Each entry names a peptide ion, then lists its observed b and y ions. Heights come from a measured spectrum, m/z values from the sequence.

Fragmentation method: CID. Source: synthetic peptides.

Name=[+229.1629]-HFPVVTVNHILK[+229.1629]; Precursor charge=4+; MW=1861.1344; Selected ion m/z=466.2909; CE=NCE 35
No. | m/z | norm. int. | Annotation
1 | 257.652 | 0.08 | b2++
2 | 301.726 | 0.02 | y3++
3 | 306.179 | 0.18 | b3++
4 | 351.892 | 0.02 | y7+++
5 | 355.713 | 0.60 | b4++
6 | 367.229 | 0.23 | b1
7 | 370.255 | 0.02 | y4++
8 | 376.276 | 0.13 | y1
9 | 384.915 | 0.04 | y8+++
10 | 405.247 | 0.19 | b5++
11 | 420.907 | 0.62 | b9+++
12 | 427.276 | 0.04 | y5++
13 | 450.289 | 0.72 | y10+++
14 | 455.771 | 0.03 | b6++
15 | 458.601 | 0.42 | b10+++
16 | 476.811 | 0.07 | y6++
17 | 489.360 | 0.68 | y2
18 | 496.296 | 0.07 | b11+++
19 | 499.311 | 0.14 | y11+++
20 | 505.305 | 0.02 | b7++
21 | 514.298 | 0.52 | b2
22 | 527.335 | 0.32 | y7++
23 | 562.327 | 0.10 | b8++
24 | 576.869 | 1.00 | y8++
25 | 602.444 | 0.10 | y3
26 | 626.403 | 0.18 | y9++
27 | 630.856 | 0.30 | b9++
28 | 674.929 | 0.26 | y10++
29 | 687.398 | 0.02 | b10++
30 | 710.419 | 0.05 | b4
31 | 809.487 | 0.02 | b5

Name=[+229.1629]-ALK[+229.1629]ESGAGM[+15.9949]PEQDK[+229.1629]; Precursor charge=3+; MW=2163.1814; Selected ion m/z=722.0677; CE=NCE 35
No. | m/z | norm. int. | Annotation
1 | 301.207 | 0.04 | b1
2 | 376.276 | 0.62 | y1
3 | 386.278 | 0.07 | b3++
4 | 414.291 | 0.07 | b2
5 | 423.232 | 0.30 | y5++
6 | 450.800 | 0.16 | b4++
7 | 491.303 | 0.16 | y2
8 | 494.316 | 0.11 | b5++
9 | 496.750 | 0.02 | y6++
10 | 522.826 | 0.13 | b6++
11 | 525.260 | 0.01 | y7++
12 | 558.345 | 0.27 | b7++
13 | 560.779 | 0.02 | y8++
14 | 586.856 | 0.45 | b8++
15 | 589.290 | 0.06 | y9++
16 | 619.361 | 0.30 | y3
17 | 632.806 | 0.02 | y10++
18 | 660.373 | 0.95 | b9++
19 | 697.327 | 0.01 | y11++
20 | 708.900 | 0.02 | b10++
21 | 748.404 | 0.08 | y4
22 | 771.549 | 0.02 | b3
23 | 773.421 | 0.27 | b11++
24 | 837.450 | 0.08 | b12++
25 | 845.457 | 1.00 | y5
26 | 875.956 | 0.07 | y12++
27 | 894.964 | 0.70 | b13++
28 | 900.592 | 0.09 | b4
29 | 932.498 | 0.08 | y13++
30 | 987.624 | 0.06 | b5
31 | 992.492 | 0.04 | y6
32 | 1044.645 | 0.04 | b6
33 | 1049.513 | 0.07 | y7
34 | 1115.682 | 0.07 | b7
35 | 1120.551 | 0.01 | y8
36 | 1172.704 | 0.07 | b8
37 | 1177.572 | 0.02 | y9
38 | 1264.604 | 0.04 | y10
39 | 1319.739 | 0.10 | b9

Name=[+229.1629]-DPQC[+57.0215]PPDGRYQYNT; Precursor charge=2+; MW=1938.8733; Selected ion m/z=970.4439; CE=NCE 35
No. | m/z | norm. int. | Annotation
1 | 345.197 | 0.49 | b1
2 | 442.250 | 0.01 | b2
3 | 570.308 | 0.09 | b3
4 | 626.801 | 0.03 | b9++
5 | 685.793 | 0.01 | y11++
6 | 708.332 | 0.02 | b10++
7 | 730.339 | 0.30 | b4
8 | 772.362 | 0.08 | b11++
9 | 798.349 | 0.06 | y13++
10 | 827.392 | 0.03 | b5
11 | 844.395 | 0.01 | y6
12 | 853.893 | 0.09 | b12++
13 | 901.416 | 1.00 | y7
14 | 910.915 | 0.13 | b13++
15 | 1016.443 | 0.03 | y8
16 | 1039.472 | 0.84 | b7
17 | 1096.493 | 0.01 | b8
18 | 1113.496 | 0.04 | y9
19 | 1210.549 | 0.38 | y10
20 | 1252.594 | 0.02 | b9
21 | 1370.579 | 0.07 | y11
22 | 1595.691 | 0.86 | y13

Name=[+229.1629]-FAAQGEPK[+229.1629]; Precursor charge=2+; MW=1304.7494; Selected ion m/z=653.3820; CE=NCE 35
No. | m/z | norm. int. | Annotation
1 | 376.276 | 0.11 | y1
2 | 377.239 | 0.18 | b1
3 | 448.276 | 0.21 | b2
4 | 473.328 | 1.00 | y2
5 | 519.313 | 0.23 | b3
6 | 602.371 | 0.04 | y3
7 | 647.371 | 0.17 | b4
8 | 659.393 | 0.07 | y4
9 | 704.393 | 0.09 | b5
10 | 787.451 | 0.12 | y5
11 | 833.435 | 0.72 | b6
12 | 858.488 | 0.18 | y6
13 | 929.525 | 0.23 | y7
14 | 930.488 | 0.07 | b7

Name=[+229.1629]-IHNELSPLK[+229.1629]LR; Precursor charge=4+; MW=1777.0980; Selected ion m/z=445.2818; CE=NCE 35
No. | m/z | norm. int. | Annotation
1 | 175.119 | 0.05 | y1
2 | 215.825 | 0.02 | y3+++
3 | 240.660 | 0.16 | b2++
4 | 285.871 | 0.06 | y5+++
5 | 288.203 | 0.01 | y2
6 | 297.682 | 0.45 | b3++
7 | 314.881 | 0.06 | y6+++
8 | 323.234 | 0.03 | y3++
9 | 343.254 | 0.16 | b1
10 | 362.203 | 0.91 | b4++
11 | 379.776 | 0.04 | y4++
12 | 395.590 | 0.02 | y8+++
13 | 418.745 | 0.23 | b5++
14 | 428.303 | 0.60 | y5++
15 | 433.605 | 0.06 | y9+++
16 | 462.261 | 0.04 | b6++
17 | 471.819 | 0.88 | y6++
18 | 479.291 | 0.06 | y10+++
19 | 480.313 | 0.47 | b2
20 | 497.641 | 0.07 | b9+++
21 | 528.361 | 1.00 | y7++
22 | 535.336 | 0.04 | b10+++
23 | 592.882 | 0.49 | y8++
24 | 594.356 | 0.10 | b3
25 | 649.903 | 0.31 | y9++
26 | 723.399 | 0.03 | b4

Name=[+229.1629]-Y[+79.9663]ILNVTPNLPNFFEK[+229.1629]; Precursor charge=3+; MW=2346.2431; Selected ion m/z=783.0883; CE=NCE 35
No. | m/z | norm. int. | Annotation
1 | 326.697 | 0.01 | y3++
2 | 376.276 | 0.15 | y1
3 | 400.231 | 0.01 | y4++
4 | 457.253 | 0.02 | y5++
5 | 473.200 | 0.02 | b1
6 | 505.318 | 0.38 | y2
7 | 562.321 | 0.08 | y7++
8 | 586.284 | 0.03 | b2
9 | 619.343 | 0.01 | y8++
10 | 652.387 | 0.51 | y3
11 | 667.869 | 1.00 | y9++
12 | 699.368 | 0.06 | b3
13 | 718.393 | 0.60 | y10++
14 | 767.927 | 0.09 | y11++
15 | 799.455 | 0.06 | y4
16 | 813.411 | 0.09 | b4
17 | 824.948 | 0.01 | y12++
18 | 912.479 | 0.31 | b5
19 | 913.498 | 0.20 | y5
20 | 1010.551 | 0.58 | y6
21 | 1013.527 | 0.40 | b6
22 | 1123.635 | 0.03 | y7
23 | 1224.623 | 0.03 | b8
24 | 1237.678 | 0.01 | y8
25 | 1334.731 | 0.08 | y9
26 | 1337.707 | 0.14 | b9

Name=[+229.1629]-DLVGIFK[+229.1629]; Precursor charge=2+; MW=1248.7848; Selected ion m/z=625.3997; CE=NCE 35
No. | m/z | norm. int. | Annotation
1 | 345.197 | 0.49 | b1
2 | 376.276 | 0.24 | y1
3 | 458.281 | 0.51 | b2
4 | 523.344 | 0.56 | y2
5 | 557.350 | 0.67 | b3
6 | 614.371 | 0.27 | b4
7 | 636.428 | 0.10 | y3
8 | 693.450 | 1.00 | y4
9 | 727.455 | 0.36 | b5
10 | 792.518 | 0.45 | y5
11 | 874.524 | 0.16 | b6
12 | 905.602 | 0.34 | y6

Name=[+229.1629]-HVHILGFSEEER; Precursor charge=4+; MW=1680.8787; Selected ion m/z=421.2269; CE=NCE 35
No. | m/z | norm. int. | Annotation
1 | 175.119 | 0.06 | y1
2 | 217.106 | 0.06 | y3++
3 | 281.627 | 0.06 | y4++
4 | 302.182 | 0.06 | b3++
5 | 304.162 | 0.22 | y2
6 | 325.143 | 0.20 | y5++
7 | 345.210 | 0.04 | b7+++
8 | 358.724 | 0.08 | b4++
9 | 367.229 | 0.04 | b1
10 | 374.220 | 0.28 | b8+++
11 | 398.677 | 0.02 | y6++
12 | 406.203 | 0.02 | y10+++
13 | 415.266 | 0.04 | b5++
14 | 433.204 | 0.68 | y3
15 | 443.777 | 0.26 | b6++
16 | 460.249 | 0.20 | b10+++
17 | 466.298 | 0.02 | b2
18 | 503.263 | 0.14 | b11+++
19 | 517.311 | 1.00 | b7++
20 | 560.827 | 0.38 | b8++
21 | 562.247 | 0.26 | y4
22 | 625.348 | 0.14 | b9++
23 | 649.279 | 0.04 | y5

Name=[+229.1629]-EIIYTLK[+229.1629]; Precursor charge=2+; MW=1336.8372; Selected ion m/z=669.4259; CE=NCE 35
No. | m/z | norm. int. | Annotation
1 | 359.213 | 0.72 | b1
2 | 376.276 | 0.41 | y1
3 | 377.239 | 0.04 | y4++
4 | 472.297 | 0.77 | b2
5 | 489.360 | 0.30 | y2
6 | 490.323 | 0.02 | y6++
7 | 585.381 | 0.75 | b3
8 | 590.407 | 0.56 | y3
9 | 748.444 | 0.39 | b4
10 | 753.471 | 1.00 | y4
11 | 849.492 | 0.26 | b5
12 | 866.555 | 0.79 | y5
13 | 962.576 | 0.15 | b6
14 | 979.639 | 0.55 | y6

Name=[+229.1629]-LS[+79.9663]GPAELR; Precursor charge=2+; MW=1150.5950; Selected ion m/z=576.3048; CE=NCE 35
No. | m/z | norm. int. | Annotation
1 | 175.119 | 0.08 | y1
2 | 288.203 | 0.94 | y2
3 | 343.254 | 0.18 | b1
4 | 417.246 | 0.04 | y3
5 | 488.283 | 0.03 | y4
6 | 510.253 | 0.26 | b2
7 | 567.274 | 0.91 | b3
8 | 585.336 | 0.09 | y5
9 | 642.357 | 1.00 | y6
10 | 735.364 | 0.06 | b5
11 | 809.355 | 0.12 | y7
12 | 864.407 | 0.70 | b6
13 | 977.491 | 0.16 | b7

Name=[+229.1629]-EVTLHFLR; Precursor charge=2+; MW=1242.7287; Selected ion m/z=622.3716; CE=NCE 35
No. | m/z | norm. int. | Annotation
1 | 175.119 | 0.04 | y1
2 | 288.203 | 0.08 | y2
3 | 343.211 | 0.02 | y5++
4 | 359.213 | 0.44 | b1
5 | 405.240 | 1.00 | b5++
6 | 435.271 | 0.11 | y3
7 | 443.269 | 0.02 | y7++
8 | 458.281 | 0.26 | b2
9 | 478.774 | 0.79 | b6++
10 | 535.316 | 0.36 | b7++
11 | 559.329 | 0.20 | b3
12 | 572.330 | 0.21 | y4
13 | 672.413 | 0.63 | b4
14 | 685.414 | 0.16 | y5
15 | 786.462 | 0.44 | y6
16 | 809.472 | 0.46 | b5
17 | 885.531 | 0.56 | y7
18 | 956.540 | 0.35 | b6
19 | 1069.624 | 0.49 | b7

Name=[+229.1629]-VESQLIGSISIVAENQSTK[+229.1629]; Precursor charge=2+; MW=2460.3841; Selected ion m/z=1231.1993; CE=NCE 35
No. | m/z | norm. int. | Annotation
1 | 376.276 | 0.12 | y1
2 | 458.281 | 0.16 | b2
3 | 477.323 | 0.08 | y2
4 | 545.313 | 0.10 | b3
5 | 564.355 | 0.14 | y3
6 | 673.372 | 0.42 | b4
7 | 692.414 | 0.08 | y4
8 | 753.422 | 0.04 | y12++
9 | 786.456 | 0.76 | b5
10 | 806.457 | 0.34 | y5
11 | 895.017 | 0.02 | y15++
12 | 899.540 | 0.92 | b6
13 | 935.500 | 0.24 | y6
14 | 956.561 | 0.24 | b7
15 | 1002.562 | 0.06 | y17++
16 | 1006.537 | 0.66 | y7
17 | 1043.593 | 0.30 | b8
18 | 1067.084 | 0.04 | y18++
19 | 1105.605 | 0.56 | y8
20 | 1156.677 | 0.26 | b9
21 | 1218.689 | 0.12 | y9
22 | 1243.710 | 0.18 | b10
23 | 1305.721 | 0.74 | y10
24 | 1356.794 | 0.10 | b11
25 | 1418.805 | 0.22 | y11
26 | 1455.862 | 0.36 | b12
27 | 1505.837 | 0.22 | y12
28 | 1526.899 | 0.14 | b13
29 | 1562.859 | 1.00 | y13
30 | 1655.942 | 0.18 | b14
31 | 1675.943 | 0.40 | y14
32 | 1769.985 | 0.10 | b15
33 | 1789.027 | 0.14 | y15
34 | 1898.043 | 0.04 | b16
35 | 1917.085 | 0.04 | y16
36 | 1985.075 | 0.02 | b17

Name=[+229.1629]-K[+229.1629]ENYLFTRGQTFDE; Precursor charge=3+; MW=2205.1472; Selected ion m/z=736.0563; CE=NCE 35
No. | m/z | norm. int. | Annotation
1 | 263.087 | 0.12 | y2
2 | 358.739 | 0.37 | b2++
3 | 415.760 | 0.75 | b3++
4 | 497.292 | 0.87 | b4++
5 | 553.834 | 1.00 | b5++
6 | 627.368 | 0.50 | b6++
7 | 639.262 | 0.62 | y5
8 | 677.892 | 0.25 | b7++
9 | 716.471 | 0.25 | b2
10 | 755.943 | 0.25 | b8++
11 | 784.453 | 0.25 | b9++
12 | 848.483 | 0.50 | b10++
13 | 899.007 | 0.50 | b11++
14 | 953.432 | 0.62 | y8
15 | 972.541 | 0.25 | b12++
16 | 1030.054 | 0.75 | b13++
17 | 1100.501 | 0.50 | y9
18 | 1213.585 | 0.25 | y10
19 | 1490.691 | 0.12 | y12